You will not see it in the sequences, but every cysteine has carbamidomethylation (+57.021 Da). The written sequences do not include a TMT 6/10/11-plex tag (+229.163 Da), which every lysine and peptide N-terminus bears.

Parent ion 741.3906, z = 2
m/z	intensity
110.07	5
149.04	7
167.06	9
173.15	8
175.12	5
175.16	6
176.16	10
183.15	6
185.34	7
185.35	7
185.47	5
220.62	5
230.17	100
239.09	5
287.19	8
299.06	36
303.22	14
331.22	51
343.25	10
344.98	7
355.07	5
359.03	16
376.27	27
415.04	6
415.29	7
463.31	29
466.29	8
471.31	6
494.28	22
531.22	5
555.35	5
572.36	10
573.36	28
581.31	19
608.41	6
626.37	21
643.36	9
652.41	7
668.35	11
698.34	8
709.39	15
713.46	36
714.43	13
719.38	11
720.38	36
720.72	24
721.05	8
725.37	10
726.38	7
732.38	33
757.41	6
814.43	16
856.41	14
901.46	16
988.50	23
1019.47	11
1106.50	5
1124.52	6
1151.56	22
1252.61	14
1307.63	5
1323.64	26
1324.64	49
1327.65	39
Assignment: TYSSGMYSK
ID confidence: 99%
Other possibilities: none close
Chemical formula: C60[13C]8H106N12[15N]2O20S
Calculated mass: 1480.7638 Da
Precursor mass error: +1.9 ppm
Bond coverage: 8 of 8
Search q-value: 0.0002
Protein match: ABC transporter domain-containing protein (DQK91_05370, A0A6P1ZLV0)
Residues: 150-158
Taxon: Oceanidesulfovibrio marinus
Order not shown by the fragments: none
Assignments:
110.07	5	?
149.04	7	?
167.06	9	?
173.15	8	?
175.12	5	?
175.16	6	?
176.16	10	?
183.15	6	?
185.34	7	?
185.35	7	?
185.47	5	?
220.62	5	?
230.17	100	whole tag
239.09	5	?
287.19	8	?
299.06	36	?
303.22	14	a1
331.22	51	b1
343.25	10	?
344.98	7	?
355.07	5	?
359.03	16	?
376.27	27	y1
415.04	6	?
415.29	7	?
463.31	29	y2
466.29	8	a2
471.31	6	?
494.28	22	b2
531.22	5	?
555.35	5	?
572.36	10	?
573.36	28	?
581.31	19	b3
608.41	6	?
626.37	21	y3
643.36	9	?
652.41	7	?
668.35	11	b4
698.34	8	?
709.39	15	?
713.46	36	?
714.43	13	?
719.38	11	?
720.38	36	?
720.72	24	?
721.05	8	?
725.37	10	b5
726.38	7	?
732.38	33	p-H2O^2+
757.41	6	y4
814.43	16	y5
856.41	14	b6
901.46	16	y6
988.50	23	y7
1019.47	11	b7
1106.50	5	b8
1124.52	6	?
1151.56	22	y8
1252.61	14	?
1307.63	5	?
1323.64	26	?
1324.64	49	?
1327.65	39	?

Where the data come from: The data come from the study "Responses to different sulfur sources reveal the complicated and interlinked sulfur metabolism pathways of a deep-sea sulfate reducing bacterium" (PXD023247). Material from Oceanidesulfovibrio marinus was analysed. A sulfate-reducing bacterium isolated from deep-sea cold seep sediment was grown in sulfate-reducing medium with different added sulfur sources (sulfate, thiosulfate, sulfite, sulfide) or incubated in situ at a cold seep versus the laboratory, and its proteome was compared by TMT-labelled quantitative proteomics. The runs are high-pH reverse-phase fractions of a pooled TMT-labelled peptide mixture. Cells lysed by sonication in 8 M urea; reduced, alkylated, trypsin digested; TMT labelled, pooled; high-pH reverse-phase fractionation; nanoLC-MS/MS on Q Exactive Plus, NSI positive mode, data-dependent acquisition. Conditions of this sample: run type: fraction series; strain: CS1; material: cells. The peptides come from proteins digested with trypsin. Note that the data were acquired on Q Exactive Plus with HCD fragmentation.